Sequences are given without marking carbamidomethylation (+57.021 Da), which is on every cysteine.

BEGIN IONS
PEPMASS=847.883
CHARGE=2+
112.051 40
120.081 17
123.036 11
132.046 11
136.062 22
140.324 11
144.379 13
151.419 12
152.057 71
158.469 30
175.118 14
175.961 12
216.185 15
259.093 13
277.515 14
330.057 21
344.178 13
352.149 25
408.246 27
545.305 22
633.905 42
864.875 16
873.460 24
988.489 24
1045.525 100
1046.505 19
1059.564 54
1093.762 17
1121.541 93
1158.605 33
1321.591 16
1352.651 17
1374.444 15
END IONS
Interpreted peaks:
175.118	y1
1059.564	y9
Best candidate: MDNM[Oxidation]QTEAQPTRTR
Confidence in the match: about even
Other contenders: M[Oxidation]DNMQTEAQPTRTR [less likely]
Precursor neutral mass: 1693.751 Da

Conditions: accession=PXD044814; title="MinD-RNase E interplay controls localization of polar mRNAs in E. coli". Species: Escherichia coli. The proteins were cleaved with trypsin. Instrument for these spectra: Q Exactive Plus. Note that fragments of known charge are reported as if singly charged.